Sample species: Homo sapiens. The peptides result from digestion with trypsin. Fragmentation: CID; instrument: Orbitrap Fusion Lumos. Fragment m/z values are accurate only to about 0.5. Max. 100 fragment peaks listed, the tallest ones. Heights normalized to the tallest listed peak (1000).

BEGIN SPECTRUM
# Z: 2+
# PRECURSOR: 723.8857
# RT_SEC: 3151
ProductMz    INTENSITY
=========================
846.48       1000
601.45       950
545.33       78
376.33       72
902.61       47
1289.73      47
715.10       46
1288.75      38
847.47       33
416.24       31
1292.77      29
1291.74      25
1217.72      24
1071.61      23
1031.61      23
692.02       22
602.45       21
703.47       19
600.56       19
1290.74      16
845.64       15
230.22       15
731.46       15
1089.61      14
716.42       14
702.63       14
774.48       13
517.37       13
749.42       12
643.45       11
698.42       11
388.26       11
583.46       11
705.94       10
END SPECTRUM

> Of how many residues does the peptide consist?
The peptide has 8 residues.

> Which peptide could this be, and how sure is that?
(tmt)-GEEWDPQK(tmt), 99%

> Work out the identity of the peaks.
376.33 y1
388.26 a2
416.24 b2
517.37 a3
545.33 b3
583.46 y3-H2O
601.45 y3
602.45 y3 M+1
698.42 y4-H2O
715.10 p-H2O++
731.46 b4
846.48 b5
847.47 b5 M+1
902.61 y5
1031.61 y6
1071.61 b7

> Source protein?
Sperm-associated antigen 7 (SPAG7, O75391), residues 124 to 131.

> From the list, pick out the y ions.
y1, y3, y5 and y6.